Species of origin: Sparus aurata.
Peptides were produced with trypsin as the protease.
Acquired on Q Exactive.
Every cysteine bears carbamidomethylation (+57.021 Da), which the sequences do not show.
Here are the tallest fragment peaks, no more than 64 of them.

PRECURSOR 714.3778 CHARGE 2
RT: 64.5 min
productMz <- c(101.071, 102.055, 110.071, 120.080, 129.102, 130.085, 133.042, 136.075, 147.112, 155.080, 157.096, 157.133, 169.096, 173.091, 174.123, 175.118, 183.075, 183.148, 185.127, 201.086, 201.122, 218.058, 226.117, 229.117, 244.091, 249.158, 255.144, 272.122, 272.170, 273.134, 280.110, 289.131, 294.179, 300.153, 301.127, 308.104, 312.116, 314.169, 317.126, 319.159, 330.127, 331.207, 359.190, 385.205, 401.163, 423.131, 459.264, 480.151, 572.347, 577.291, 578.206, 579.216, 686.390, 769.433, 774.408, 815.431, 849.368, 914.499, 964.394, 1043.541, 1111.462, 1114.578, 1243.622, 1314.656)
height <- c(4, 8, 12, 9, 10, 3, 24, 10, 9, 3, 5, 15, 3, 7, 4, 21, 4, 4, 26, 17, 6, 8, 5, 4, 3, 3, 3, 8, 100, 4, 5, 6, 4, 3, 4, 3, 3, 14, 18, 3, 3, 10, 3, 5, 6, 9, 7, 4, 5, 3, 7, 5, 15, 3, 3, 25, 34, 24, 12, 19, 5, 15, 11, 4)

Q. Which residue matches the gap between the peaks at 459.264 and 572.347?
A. They sit 113.083 apart, and that matches leucine or isoleucine (L/I) (residue mass 113.084).

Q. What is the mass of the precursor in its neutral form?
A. 1426.741 Da; that is (m/z − 1.00728) times 2.

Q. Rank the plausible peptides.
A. IAEAEVENLQGVR
Assignment confidence: 0.99

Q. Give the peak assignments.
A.
Imm-Q	101.071
Imm-E	102.055
a2	157.133
y1	175.118
b2	185.127
int AEA	272.122
int AEV	300.153
int EAE-H2O	312.116
b3	314.169
int EAE	330.127
y3	331.207
b4	385.205
int AEAE	401.163
y4	459.264
y5	572.347
y6	686.390
y7	815.431
y8	914.499
y9	1043.541
y10	1114.578
y11	1243.622
y12	1314.656
Apparently also in the isolation window: VGCFDPYSDDPR (2+), giving b2 157.096, y2 272.170, b3 317.126, b5 579.216, y7 849.368, y8 964.394, y9 1111.462